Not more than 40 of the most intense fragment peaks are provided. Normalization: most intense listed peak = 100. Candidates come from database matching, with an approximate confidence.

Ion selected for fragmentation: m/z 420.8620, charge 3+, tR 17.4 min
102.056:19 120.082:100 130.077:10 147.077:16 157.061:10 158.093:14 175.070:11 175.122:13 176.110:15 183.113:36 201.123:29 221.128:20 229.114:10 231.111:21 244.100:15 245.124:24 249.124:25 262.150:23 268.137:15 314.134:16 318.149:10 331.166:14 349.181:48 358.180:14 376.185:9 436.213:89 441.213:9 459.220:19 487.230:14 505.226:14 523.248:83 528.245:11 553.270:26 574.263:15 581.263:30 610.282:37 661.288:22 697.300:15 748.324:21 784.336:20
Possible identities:
1. EVFTSSSSSSSR: 99%
Molecular formula: C50H81N15O23
Monoisotopic mass: 1259.5630 Da
Precursor error: +0.9 ppm
Matched intensity: 70%
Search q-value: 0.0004
Protein: Keratin, type I cytoskeletal 16 (KRT16, P08779)
Measured neutral mass: 1259.564 Da
Annotated peaks:
Imm-F: 120.082
y4: 436.213
y5: 523.248
y3: 349.181
y6: 610.282
a2: 201.123
internal FT: 249.124
y2-17: 245.124
y2: 262.150
internal FT-18: 231.111
internal FT-28: 221.128
y8: 784.336
b4-18: 459.220
a1: 102.056
internal SS-28: 147.077
y7: 697.300
b3-18: 358.180
y1-17: 158.093
y1: 175.122
internal SS: 175.070
b2: 229.114
internal SS-18: 157.061
b3: 376.185

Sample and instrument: The origin of the sample is Homo sapiens. Conditions of this sample: strain: HEK293T; material: cells; treatment: FLAG-His-UFM1 delta C3 (non-conjugatable control); extract: pull-down of UFM1-binding proteins under denaturing conditions, SDS-PAGE gel bands. The protease used was trypsin. Which instrument? TripleTOF 5600.